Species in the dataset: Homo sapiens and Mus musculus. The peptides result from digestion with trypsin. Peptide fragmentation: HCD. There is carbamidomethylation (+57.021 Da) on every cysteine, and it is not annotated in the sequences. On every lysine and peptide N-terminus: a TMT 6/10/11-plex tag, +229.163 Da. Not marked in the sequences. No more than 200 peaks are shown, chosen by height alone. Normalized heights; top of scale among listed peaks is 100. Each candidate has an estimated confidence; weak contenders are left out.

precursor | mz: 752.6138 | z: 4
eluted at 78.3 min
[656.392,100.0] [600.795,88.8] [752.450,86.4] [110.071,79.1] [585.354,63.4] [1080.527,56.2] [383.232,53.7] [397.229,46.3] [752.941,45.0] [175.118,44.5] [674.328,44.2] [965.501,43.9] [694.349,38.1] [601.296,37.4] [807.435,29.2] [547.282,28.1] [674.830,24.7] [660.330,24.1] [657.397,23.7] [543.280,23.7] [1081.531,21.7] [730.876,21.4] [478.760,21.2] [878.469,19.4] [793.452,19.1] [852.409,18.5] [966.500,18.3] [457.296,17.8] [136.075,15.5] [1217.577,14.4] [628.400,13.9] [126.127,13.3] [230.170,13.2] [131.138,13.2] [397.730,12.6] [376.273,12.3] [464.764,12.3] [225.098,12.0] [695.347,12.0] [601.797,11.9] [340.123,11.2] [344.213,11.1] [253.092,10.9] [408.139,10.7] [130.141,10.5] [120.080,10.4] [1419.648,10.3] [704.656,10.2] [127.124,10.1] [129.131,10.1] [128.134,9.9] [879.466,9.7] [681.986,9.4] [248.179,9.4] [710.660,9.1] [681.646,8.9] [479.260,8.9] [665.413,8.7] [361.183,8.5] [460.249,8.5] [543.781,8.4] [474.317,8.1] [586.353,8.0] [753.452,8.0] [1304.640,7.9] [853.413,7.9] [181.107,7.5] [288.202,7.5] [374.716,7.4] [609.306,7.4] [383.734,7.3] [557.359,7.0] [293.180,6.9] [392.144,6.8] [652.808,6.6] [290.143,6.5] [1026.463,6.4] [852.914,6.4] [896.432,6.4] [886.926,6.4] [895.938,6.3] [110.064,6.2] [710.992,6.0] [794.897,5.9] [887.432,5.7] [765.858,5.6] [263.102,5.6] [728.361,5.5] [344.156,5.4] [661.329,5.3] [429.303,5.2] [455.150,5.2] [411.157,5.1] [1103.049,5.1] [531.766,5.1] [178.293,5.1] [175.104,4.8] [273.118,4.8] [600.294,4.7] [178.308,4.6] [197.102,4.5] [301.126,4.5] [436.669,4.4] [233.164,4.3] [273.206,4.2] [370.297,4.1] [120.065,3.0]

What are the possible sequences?
NLQAHYEDFLQDSHDSALFSVADR [very strong, 99%]

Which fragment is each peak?
110.071 imm(H), 120.080 imm(F), 126.127 tag reporter, 127.124 tag reporter, 128.134 tag reporter, 129.131 tag reporter, 130.141 tag reporter, 131.138 tag reporter, 136.075 imm(Y), 175.118 y1, 197.102 internal SH-28, 225.098 internal SH, 230.170 intact tag, 253.092 internal HD, 263.102 internal DF, 273.118 y2-17, 290.143 y2, 301.126 internal HY, 340.123 internal DSH, 344.156 y3-17, 344.213 b1, 361.183 y3, 392.144 internal EDF, 397.229 b5(2+), 397.730 b5(2+) 13C, 408.139 internal YED, 429.303 a2, 455.150 internal DSHD, 457.296 b2, 460.249 y4, 478.760 b6(2+), 479.260 b6(2+) 13C, 531.766 y10-18(2+), 543.280 b7(2+), 543.781 b7(2+) 13C, 547.282 y5, 557.359 a3, 585.354 b3, 586.353 b3 13C, 600.294 y11-18(2+), 600.795 b8(2+), 601.296 b8(2+) 13C, 601.797 b8(2+) 13C2, 628.400 a4, 652.808 y12(2+), 656.392 b4, 657.397 b4 13C, 674.328 b9(2+), 674.830 b9(2+) 13C, 681.646 b15(3+), 681.986 b15(3+) 13C, 694.349 y6, 695.347 y6 13C, 710.660 b16(3+), 710.992 b16(3+) 13C, 730.876 b10(2+), 793.452 b5, 794.897 b11(2+), 807.435 y7, 852.409 b12(2+), 852.914 b12(2+) 13C, 853.413 b12(2+) 13C2, 878.469 y8, 879.466 y8 13C, 886.926 b13-18(2+), 887.432 b13-18(2+) 13C, 895.938 b13(2+), 896.432 b13(2+) 13C, 965.501 y9, 966.500 y9 13C, 1026.463 y18(2+), 1080.527 y10, 1081.531 y10 13C, 1217.577 y11, 1419.648 y13

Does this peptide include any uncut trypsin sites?
Count: 0.

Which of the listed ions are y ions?
y1, y2, y3, y4, y5, y6, y7, y8, y9, y10, y11, y12, y13 and y18.